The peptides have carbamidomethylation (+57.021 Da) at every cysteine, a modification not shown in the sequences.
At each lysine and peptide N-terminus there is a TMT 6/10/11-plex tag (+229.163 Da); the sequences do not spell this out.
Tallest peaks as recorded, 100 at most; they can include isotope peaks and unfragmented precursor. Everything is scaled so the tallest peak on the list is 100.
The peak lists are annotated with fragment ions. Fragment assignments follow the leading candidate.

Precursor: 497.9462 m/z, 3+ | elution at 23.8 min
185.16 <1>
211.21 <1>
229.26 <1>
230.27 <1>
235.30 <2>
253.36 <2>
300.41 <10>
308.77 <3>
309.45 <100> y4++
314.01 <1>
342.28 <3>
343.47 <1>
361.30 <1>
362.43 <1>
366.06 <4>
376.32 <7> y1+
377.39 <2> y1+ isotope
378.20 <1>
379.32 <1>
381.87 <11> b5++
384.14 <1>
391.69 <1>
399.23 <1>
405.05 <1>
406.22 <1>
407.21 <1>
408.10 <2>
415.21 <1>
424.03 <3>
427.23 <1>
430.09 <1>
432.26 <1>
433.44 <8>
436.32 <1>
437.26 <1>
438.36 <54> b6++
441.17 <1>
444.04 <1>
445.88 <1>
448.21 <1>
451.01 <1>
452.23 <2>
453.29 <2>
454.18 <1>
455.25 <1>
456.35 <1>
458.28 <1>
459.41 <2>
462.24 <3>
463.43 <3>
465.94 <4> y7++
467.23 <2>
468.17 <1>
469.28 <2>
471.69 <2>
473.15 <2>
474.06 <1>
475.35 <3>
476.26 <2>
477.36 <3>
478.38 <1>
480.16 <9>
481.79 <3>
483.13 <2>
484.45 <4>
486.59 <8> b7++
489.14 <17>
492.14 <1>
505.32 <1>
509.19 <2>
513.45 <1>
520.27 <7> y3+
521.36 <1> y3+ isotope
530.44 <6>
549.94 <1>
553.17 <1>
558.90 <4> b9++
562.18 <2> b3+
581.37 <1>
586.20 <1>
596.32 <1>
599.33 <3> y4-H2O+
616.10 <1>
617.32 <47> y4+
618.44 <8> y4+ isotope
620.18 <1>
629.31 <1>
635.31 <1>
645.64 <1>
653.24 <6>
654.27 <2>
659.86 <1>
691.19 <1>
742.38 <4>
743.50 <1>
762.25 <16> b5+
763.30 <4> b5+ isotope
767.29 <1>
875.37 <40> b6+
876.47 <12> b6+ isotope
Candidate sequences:
1. SMNEAIPSGK (high, 99%)
PTMs: only the fixed ones | Formula: C58[13C]8H112N14[15N]2O20S | Theoretical neutral mass: 1490.8169 Da | Error: -0.1 ppm | Matched intensity: 66% | Bond coverage: 5 of 9 | Precursor neutral mass: 1490.817 Da | Order taken from the database: S1-N3, E4-A5, S8-G9

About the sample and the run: The sample was sourced from Homo sapiens. Experimental condition: material: cells (streptavidin-enriched proximity-labeled proteins); genotype: doxycycline-inducible AT1R-APEX overexpression; extract: biotin-streptavidin enrichment; method: TMT multiplexed labeling, Orbitrap. Peptides were generated by digestion with trypsin. Frag. method: CID. Fragment tolerance: 0.5 m/z.